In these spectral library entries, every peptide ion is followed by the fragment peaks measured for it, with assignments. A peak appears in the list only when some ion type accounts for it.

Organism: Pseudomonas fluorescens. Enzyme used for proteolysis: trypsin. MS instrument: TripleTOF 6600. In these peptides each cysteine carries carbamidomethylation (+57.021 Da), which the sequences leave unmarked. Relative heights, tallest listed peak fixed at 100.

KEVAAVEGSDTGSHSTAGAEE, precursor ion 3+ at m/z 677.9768
84.0457 [2%] (immonium E-H2O);
84.0801 [2%] (immonium K-NH3);
102.0552 [4%] (immonium E);
130.0504 [2%] (y1-H2O);
148.0613 [17%] (y1);
259.0935 [13%] (y2-H2O);
277.1044 [9%] (y2);
348.1405 [1%] (y3);
405.1627 [4%] (y4);
428.2491 [1%] (b4);
476.1998 [3%] (y5);
499.2890 [4%] (b5);
598.3565 [5%] (b6);
671.9743 [2%] (p-H2O^3);
727.3981 [3%] (b7);
770.3579 [1%] (b16-NH3^2);
805.3729 [2%] (b17-H2O^2);
945.3948 [3%] (y10);
986.4769 [3%] (b10);
1287.5023 [1%] (y14-H2O);
1538.7112 [2%] (b16-H2O);
1556.7302 [5%] (b16);
1627.7614 [29%] (b17);
1666.7764 [1%] (b18-H2O);
1684.7778 [32%] (b18);
1727.8160 [4%] (a19);
1737.8080 [3%] (b19-H2O);
1755.8177 [91%] (b19);
1866.8453 [1%] (b20-H2O);
1884.8617 [100%] (b20);
2031.9265 [20%] (p)
Estimated confidence: almost certain

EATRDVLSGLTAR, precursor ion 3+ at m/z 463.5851
86.0966 [17%] (immonium L/I);
87.0987 [2%] (immonium L/I+i);
175.1189 [3%] (y1);
302.6761 [3%] (y6^2);
347.2066 [5%] (y3);
460.2834 [8%] (y4);
517.3044 [12%] (y5);
555.2554 [15%] (b5-H2O);
573.2706 [3%] (b5);
604.3406 [100%] (y6);
654.3168 [18%] (b6-H2O);
672.3361 [16%] (b6);
717.4304 [6%] (y7);
767.4066 [14%] (b7-H2O);
785.4080 [9%] (b7);
911.4511 [2%] (b9-H2O);
912.4557 [3%] (b9-NH3);
929.4711 [3%] (b9)
Estimated confidence: almost certain